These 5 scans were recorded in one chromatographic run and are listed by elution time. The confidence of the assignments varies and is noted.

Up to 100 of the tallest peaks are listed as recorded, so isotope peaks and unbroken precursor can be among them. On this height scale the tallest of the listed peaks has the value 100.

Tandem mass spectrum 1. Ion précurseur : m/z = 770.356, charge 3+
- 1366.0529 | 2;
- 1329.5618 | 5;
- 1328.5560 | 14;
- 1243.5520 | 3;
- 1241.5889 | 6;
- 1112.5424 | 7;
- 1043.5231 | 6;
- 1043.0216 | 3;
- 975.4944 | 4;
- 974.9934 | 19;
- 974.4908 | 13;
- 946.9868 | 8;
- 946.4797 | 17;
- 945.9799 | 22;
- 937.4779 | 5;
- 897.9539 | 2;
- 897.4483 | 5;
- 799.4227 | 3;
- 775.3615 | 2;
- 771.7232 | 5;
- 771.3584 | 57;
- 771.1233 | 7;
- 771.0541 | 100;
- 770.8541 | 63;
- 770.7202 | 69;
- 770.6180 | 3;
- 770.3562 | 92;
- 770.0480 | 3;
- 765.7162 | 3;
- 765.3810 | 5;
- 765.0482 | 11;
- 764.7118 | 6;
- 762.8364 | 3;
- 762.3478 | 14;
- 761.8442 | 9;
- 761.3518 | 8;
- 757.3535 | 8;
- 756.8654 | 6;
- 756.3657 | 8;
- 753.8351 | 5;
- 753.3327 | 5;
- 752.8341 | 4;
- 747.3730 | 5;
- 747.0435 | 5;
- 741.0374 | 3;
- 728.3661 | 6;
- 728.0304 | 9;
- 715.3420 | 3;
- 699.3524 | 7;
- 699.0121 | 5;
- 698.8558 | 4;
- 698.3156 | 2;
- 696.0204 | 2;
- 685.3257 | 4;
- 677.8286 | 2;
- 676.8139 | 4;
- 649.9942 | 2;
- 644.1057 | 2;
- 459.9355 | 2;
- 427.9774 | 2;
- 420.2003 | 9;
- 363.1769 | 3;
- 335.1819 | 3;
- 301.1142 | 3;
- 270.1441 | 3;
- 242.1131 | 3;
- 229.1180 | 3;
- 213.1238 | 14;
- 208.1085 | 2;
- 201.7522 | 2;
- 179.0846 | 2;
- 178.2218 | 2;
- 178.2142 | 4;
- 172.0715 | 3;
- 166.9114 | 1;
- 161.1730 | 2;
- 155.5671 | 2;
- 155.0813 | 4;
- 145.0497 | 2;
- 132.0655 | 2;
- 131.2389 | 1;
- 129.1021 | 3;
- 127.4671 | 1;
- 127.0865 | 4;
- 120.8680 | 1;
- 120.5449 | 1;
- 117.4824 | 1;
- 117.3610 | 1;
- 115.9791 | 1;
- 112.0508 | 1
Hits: unknown

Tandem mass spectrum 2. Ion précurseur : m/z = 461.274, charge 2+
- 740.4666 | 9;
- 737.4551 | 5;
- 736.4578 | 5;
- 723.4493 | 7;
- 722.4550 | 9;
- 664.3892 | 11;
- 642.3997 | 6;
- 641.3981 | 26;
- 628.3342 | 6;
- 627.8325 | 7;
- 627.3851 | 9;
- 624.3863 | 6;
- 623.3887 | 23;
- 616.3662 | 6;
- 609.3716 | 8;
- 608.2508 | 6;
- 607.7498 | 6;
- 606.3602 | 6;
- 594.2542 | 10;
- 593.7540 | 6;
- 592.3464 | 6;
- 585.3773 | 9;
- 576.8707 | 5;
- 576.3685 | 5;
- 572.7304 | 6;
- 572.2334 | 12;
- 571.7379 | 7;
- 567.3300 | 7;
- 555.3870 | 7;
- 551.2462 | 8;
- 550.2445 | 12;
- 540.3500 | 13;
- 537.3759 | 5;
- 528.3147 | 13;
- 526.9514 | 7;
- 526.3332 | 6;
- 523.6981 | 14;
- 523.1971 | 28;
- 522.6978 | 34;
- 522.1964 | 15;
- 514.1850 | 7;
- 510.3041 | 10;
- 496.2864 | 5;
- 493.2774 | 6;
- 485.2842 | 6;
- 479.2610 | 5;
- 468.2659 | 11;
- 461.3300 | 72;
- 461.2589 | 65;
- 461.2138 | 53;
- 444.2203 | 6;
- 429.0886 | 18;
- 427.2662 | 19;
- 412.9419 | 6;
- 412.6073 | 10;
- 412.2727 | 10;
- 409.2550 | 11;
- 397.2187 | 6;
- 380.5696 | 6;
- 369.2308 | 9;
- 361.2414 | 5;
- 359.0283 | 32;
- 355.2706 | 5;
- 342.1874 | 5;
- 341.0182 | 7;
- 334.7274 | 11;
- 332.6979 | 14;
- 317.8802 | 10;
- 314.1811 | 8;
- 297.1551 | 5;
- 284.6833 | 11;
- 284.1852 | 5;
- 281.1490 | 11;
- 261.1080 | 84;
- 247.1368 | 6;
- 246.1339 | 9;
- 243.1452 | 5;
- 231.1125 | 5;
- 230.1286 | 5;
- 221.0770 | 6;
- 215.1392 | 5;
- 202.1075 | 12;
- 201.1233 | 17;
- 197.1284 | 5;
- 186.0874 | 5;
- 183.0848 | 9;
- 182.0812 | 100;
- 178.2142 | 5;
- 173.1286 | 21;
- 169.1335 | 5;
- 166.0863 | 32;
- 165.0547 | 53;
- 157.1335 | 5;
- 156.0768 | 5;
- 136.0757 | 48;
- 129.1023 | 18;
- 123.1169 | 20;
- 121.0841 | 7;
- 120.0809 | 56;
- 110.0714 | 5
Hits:
- ANKLITVY | 0.90
Calculated monoisotopic mass: 920.5331 Da; Backbone bonds with an ion: 6 of 7; From protein: CCAAT/enhancer-binding protein zeta (CEBPZ, Q03701); Residues the ladder does not order: A1-N2
Peak assignments: 136.0757 immonium Y; 182.0812 y1; 183.0848 y1 isotope; 186.0874 b2; 281.1490 y2; 297.1551 b3-17; 314.1811 b3; 355.2706 int. KLI; 409.2550 b4-18; 427.2662 b4; 540.3500 b5; 623.3887 b6-18; 624.3863 b6-18 isotope; 641.3981 b6; 642.3997 b6 isotope; 722.4550 b7-18; 736.4578 y6; 740.4666 b7

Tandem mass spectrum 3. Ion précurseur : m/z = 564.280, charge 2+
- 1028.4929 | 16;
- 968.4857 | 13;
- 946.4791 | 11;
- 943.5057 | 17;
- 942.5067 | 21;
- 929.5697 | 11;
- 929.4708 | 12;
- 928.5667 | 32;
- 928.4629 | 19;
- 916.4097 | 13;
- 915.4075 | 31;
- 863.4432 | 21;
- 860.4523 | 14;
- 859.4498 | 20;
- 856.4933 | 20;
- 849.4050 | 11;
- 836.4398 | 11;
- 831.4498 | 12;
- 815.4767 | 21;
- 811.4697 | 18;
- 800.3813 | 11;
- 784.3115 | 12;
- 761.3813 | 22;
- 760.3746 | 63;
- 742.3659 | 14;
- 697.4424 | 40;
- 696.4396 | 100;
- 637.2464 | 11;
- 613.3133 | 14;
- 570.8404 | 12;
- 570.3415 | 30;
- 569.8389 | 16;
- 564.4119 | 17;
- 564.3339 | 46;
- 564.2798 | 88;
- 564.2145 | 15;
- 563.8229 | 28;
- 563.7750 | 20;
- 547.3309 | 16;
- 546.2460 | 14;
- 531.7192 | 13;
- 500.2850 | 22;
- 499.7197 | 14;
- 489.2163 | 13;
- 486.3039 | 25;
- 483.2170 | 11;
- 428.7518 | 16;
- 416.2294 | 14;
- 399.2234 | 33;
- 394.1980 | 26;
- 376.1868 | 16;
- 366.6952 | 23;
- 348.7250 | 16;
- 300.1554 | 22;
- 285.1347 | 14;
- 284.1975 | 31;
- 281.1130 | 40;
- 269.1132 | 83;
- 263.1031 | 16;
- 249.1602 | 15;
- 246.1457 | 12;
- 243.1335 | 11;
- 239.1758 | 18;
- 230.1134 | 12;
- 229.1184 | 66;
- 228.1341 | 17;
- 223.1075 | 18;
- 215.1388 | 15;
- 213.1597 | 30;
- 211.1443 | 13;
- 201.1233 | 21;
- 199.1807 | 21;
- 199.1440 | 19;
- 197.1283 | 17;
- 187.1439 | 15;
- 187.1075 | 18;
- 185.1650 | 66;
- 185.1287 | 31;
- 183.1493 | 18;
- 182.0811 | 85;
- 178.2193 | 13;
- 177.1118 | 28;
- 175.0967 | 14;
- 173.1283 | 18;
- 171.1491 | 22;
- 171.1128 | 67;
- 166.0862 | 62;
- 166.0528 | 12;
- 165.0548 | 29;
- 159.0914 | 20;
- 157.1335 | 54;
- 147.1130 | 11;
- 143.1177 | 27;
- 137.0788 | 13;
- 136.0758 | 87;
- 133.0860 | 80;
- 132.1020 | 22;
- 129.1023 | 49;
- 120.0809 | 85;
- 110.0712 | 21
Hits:
- LTFHNFVSY | 0.95
Calculated monoisotopic mass: 1126.5447 Da; Backbone bonds with an ion: 5 of 8; From protein: 1-phosphatidylinositol 4,5-bisphosphate phosphodiesterase beta-2 (PLCB2, Q00722); Residues the ladder does not order: L1-T2, F3-N5
Peak assignments: 110.0712 immonium H; 120.0809 immonium F; 136.0758 immonium Y; 137.0788 immonium Y isotope; 182.0811 y1; 187.1439 a2; 197.1283 b2-18; 215.1388 b2; 269.1132 y2; 546.2460 int. FHNF; 564.2798 parent^2+; 613.3133 b5; 742.3659 b6-18; 760.3746 b6; 761.3813 b6 isotope; 831.4498 a7; 859.4498 b7; 860.4523 b7 isotope; 928.4629 b8-18; 929.4708 b8-18 isotope; 946.4791 b8

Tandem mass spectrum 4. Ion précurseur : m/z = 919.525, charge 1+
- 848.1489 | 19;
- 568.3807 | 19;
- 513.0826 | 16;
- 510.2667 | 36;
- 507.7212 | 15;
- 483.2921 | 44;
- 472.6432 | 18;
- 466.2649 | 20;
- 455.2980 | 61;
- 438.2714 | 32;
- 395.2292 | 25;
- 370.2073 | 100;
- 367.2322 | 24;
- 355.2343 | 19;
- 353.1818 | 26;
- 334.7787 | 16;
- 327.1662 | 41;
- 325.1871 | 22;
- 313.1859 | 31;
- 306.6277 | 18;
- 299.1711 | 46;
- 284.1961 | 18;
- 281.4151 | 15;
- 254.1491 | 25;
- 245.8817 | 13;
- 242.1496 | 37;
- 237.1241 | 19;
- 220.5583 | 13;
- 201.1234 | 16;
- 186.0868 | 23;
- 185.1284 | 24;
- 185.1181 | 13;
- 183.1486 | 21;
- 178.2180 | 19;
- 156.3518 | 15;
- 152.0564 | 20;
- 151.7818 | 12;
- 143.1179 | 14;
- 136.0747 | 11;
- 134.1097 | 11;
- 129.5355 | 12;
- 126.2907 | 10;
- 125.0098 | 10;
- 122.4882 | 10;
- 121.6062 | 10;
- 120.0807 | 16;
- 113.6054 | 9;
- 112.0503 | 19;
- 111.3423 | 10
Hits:
- ALQGILSAF | 0.60
- LQQILSAF | 0.30
More than one sequence is compatible with the scan.
Peak assignments (first sequence): 120.0807 immonium F; 185.1284 b2; 237.1241 y2; 284.1961 int. GIL; 299.1711 int. LQG; 313.1859 b3; 353.1818 b4-17; 370.2073 b4; 455.2980 a5; 466.2649 b5-17; 483.2921 b5

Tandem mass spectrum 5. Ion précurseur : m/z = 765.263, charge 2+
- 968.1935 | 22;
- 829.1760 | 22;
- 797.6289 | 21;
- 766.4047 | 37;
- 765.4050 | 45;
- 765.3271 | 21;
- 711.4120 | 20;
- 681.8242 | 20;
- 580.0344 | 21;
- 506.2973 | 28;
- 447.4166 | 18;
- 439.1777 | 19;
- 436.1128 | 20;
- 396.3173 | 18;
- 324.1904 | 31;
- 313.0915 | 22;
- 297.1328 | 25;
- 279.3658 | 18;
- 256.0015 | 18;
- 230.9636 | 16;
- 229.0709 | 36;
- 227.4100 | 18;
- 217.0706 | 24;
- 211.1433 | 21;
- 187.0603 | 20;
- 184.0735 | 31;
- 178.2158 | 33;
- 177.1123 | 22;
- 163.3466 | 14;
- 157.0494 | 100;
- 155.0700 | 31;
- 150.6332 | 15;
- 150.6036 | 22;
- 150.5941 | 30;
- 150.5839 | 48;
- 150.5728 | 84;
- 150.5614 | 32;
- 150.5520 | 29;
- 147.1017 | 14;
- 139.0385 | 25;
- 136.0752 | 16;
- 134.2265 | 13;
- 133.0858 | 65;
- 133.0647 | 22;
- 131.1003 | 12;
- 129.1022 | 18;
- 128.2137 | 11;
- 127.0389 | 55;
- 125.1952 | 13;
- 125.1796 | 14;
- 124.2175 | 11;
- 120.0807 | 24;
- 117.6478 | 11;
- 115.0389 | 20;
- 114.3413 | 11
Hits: no confident match

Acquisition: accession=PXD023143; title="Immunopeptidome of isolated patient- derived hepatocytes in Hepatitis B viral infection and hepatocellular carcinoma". The sample is from Homo sapiens. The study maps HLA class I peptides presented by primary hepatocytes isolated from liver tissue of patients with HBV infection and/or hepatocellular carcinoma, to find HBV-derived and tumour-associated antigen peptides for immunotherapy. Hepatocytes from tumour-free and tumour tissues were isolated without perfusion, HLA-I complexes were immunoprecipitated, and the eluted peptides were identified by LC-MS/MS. No protease step here; the peptides were measured undigested. The instrument was Orbitrap Fusion Lumos, and the fragmentation method was HCD.